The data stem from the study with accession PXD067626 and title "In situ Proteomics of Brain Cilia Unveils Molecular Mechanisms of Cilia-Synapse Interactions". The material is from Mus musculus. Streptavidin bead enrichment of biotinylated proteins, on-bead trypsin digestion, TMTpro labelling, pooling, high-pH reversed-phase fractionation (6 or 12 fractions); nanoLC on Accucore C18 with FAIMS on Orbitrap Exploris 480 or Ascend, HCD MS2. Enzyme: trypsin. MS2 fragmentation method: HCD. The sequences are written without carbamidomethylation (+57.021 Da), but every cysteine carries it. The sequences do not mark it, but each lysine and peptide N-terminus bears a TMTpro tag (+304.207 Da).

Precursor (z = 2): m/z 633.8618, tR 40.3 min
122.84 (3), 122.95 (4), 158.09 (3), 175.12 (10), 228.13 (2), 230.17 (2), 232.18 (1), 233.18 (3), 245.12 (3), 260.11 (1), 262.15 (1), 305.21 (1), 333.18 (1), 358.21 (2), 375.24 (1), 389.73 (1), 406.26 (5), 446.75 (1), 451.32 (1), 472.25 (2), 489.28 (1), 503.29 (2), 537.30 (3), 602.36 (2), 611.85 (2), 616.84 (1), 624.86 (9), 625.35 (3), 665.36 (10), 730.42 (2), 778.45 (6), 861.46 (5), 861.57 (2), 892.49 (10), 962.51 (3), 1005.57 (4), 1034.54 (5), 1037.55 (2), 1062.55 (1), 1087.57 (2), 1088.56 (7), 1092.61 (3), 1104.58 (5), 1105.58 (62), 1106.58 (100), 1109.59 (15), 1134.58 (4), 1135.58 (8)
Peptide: TMQLNLSR
Probability correct: 99%
Monoisotopic mass: 1265.7086 Da; Bonds covered: 7 of 7; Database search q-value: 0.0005; From protein: E3 ubiquitin-protein ligase UBR4 (Ubr4, A2AN08); Protein's organism: Mus musculus; Precursor neutral mass: 1265.709 Da; Order not fixed by the main ion series: none
Annotated peaks:
ion	m/z
y1-NH3	158.09
y1	175.12
y2-NH3	245.12
y2	262.15
intact tag	305.21
y3-NH3	358.21
y3	375.24
b1	406.26
y4-NH3	472.25
y4	489.28
b2	537.30
y5	602.36
parent-H2O++	624.86
parent-NH3++	625.35
b3	665.36
y6	730.42
b4	778.45
y7	861.46
b5	892.49
b6	1005.57
b7	1092.61